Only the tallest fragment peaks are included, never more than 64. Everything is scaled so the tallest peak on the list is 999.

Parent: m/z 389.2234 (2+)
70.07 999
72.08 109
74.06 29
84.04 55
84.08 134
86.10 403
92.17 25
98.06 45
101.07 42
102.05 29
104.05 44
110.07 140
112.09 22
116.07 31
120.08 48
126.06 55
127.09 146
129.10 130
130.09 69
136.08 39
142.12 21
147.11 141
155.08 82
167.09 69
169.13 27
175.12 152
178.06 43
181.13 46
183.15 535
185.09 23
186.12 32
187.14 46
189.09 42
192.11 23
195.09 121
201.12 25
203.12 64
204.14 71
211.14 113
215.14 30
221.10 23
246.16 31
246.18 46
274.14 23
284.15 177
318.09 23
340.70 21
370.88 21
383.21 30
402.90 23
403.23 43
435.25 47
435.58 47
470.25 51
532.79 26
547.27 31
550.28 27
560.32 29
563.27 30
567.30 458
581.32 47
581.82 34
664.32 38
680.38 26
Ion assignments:
175.12	y1
246.16	y2
383.21	y3
470.25	y4
567.30	y5
284.15	y5²⁺
680.38	y6
340.70	y6²⁺
211.14	b2
550.28	y5-NH3
183.15	a2
185.09	internal PS
70.07	immonium P
86.10	immonium L/I
110.07	immonium H
112.09	immonium R-NH3
Top candidate: PLPSHAR [secure, 99%]
Formula: C34H56N12O9 | Matched intensity: 57% | Backbone bonds with an ion: 6 of 6 | Neutral mass: 776.432 Da | Termini: one end was not made by the enzyme | Residues whose order the peaks leave open: none

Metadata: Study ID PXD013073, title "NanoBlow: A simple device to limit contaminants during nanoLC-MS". The sample was sourced from Mus musculus. The sample: material: brain tryptic digest; dose: 500 ng peptide injected. Digestion was done with trypsin. Peptides were fragmented with HCD and the spectra were recorded on Q Exactive.